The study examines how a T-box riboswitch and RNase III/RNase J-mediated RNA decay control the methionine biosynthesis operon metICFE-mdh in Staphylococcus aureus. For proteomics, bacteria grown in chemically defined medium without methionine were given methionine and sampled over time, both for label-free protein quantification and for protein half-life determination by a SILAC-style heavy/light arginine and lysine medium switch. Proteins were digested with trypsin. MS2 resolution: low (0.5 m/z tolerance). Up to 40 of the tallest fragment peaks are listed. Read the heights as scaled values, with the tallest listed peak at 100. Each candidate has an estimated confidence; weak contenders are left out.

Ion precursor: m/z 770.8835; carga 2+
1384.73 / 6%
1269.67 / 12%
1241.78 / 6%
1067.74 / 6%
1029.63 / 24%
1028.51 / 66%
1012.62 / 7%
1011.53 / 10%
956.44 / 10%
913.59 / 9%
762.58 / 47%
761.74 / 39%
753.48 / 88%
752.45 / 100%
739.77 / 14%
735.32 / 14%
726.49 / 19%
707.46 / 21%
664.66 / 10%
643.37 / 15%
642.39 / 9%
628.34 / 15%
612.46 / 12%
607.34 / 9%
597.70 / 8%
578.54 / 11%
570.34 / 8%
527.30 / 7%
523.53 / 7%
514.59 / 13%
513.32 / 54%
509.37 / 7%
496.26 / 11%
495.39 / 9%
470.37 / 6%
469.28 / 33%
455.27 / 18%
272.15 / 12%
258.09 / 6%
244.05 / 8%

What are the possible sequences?
RGHGGYVGEDQIPR (confidence 0.99)

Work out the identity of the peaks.
272.15  y2
495.39  y4-H2O
496.26  y4-NH3
513.32  y4
628.34  b6 or y5
664.66  y12²⁺
761.74  prec-H2O²⁺
913.59  y8
1011.53  b10-NH3
1012.62  b10-NH3+i
1028.51  b10
1029.63  b10+i
1241.78  a12
1269.67  b12
1384.73  y13

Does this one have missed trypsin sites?
Missed sites: 1, after R1.

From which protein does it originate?
1,4-dihydroxy-2-naphthoyl-CoA synthase (menB, Q99V48), residues 80 to 93.

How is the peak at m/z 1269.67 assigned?
m/z 1269.67 = b12; the first 12 residues (RGHGGYVGEDQI), charge 1+.

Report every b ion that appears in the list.
b10 and b12.